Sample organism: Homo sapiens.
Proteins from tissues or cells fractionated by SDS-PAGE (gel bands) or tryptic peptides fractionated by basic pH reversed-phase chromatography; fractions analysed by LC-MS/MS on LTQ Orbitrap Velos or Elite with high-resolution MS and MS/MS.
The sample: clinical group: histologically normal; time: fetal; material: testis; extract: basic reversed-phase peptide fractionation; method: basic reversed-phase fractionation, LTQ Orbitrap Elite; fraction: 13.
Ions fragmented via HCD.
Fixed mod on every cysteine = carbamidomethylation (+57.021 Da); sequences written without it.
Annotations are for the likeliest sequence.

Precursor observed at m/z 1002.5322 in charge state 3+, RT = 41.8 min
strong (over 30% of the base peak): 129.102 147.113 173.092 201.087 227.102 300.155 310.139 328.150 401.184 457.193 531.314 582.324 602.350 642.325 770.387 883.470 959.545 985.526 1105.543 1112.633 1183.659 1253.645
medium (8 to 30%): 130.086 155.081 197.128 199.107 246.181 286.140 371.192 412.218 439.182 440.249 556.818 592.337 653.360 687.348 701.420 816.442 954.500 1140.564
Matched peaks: 300.16 b3 | 201.09 b2 | 531.31 y5 | 1112.63 y11 | 310.14 PET-H2O internal | 328.15 PET internal | 129.10 y1-H2O | 582.32 PAKDVA internal | 457.19 PETE internal | 227.10 PE internal | 642.33 PVKDMA internal | 1183.66 y12 | 602.35 y6 | 173.09 a2 | 147.11 y1 | 1253.65 b12 | 556.82 y11^2 | 816.44 y8 | 371.19 b4 | 199.11 PE-CO internal | 412.22 PAKD internal | 592.34 y12^2 | 197.13 PV internal | 130.09 y1-NH3 | 701.42 y7 | 246.18 y2 | 440.25 PVKD internal | 1140.56 b11 | 286.14 DVA internal
Sequence: AEVAPVKDMAQLPETEIAPAKDVAPSTVK
How sure: 0.90
Chemical formula: C132H221N33O44S
Theoretical neutral mass: 3004.5791 Da
Mass error: -1.4 ppm
Share of listed intensity explained: 75%
Backbone bonds with an ion: 13 of 28
From protein: Microtubule-associated protein 4 (MAP4, P27816)
Protein positions: 470-498
Observed mass: 3004.575 Da
Residues whose order the peaks leave open: A1-E2, P5-Q11, P13-I17, P19-K21, P25-T27